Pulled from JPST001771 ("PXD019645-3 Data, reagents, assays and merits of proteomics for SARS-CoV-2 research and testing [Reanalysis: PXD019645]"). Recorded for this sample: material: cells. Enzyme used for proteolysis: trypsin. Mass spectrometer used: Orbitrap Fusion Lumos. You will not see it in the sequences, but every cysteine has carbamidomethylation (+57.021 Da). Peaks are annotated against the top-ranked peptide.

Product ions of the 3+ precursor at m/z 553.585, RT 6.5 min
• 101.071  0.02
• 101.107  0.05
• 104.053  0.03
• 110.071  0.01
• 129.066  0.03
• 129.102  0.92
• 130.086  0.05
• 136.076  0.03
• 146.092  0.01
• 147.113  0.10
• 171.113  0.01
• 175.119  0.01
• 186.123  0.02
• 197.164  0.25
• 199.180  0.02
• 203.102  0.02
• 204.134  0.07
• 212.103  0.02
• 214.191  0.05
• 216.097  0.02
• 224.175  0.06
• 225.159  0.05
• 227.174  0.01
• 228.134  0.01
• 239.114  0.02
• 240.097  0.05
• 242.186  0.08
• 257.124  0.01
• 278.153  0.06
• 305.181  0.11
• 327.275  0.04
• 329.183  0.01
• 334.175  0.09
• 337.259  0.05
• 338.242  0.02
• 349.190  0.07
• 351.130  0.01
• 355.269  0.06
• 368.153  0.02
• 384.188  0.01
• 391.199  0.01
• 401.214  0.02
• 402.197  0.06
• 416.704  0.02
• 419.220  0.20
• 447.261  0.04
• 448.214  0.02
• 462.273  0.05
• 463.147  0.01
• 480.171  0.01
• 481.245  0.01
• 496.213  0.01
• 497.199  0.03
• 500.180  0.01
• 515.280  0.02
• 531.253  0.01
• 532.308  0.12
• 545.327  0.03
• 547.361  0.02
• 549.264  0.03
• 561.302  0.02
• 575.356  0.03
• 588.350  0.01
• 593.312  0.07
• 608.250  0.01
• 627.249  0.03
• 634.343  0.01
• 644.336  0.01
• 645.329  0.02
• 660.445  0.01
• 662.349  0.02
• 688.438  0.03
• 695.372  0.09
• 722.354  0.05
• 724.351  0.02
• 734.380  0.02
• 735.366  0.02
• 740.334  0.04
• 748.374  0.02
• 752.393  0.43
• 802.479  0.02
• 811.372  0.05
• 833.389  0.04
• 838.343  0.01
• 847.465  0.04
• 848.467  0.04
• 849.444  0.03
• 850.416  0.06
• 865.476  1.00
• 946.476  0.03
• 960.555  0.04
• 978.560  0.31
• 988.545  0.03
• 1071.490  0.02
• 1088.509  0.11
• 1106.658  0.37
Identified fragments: 101.107 -> a1; 104.053 -> immonium M; 129.102 -> y1-H2O; 130.086 -> y1-NH3; 136.076 -> immonium Y; 147.113 -> y1; 402.197 -> b7-H2O 2+; 462.273 -> b4; 593.312 -> b5; 608.250 -> y6; 724.351 -> b6; 838.343 -> y8
Rank 1: KAVYMMPTEGDDSSK
Match probability: 0.90
Bonds covered: 6 of 14
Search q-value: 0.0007
Residues whose order the peaks leave open: K1-Y4, T8-E9, G10-S14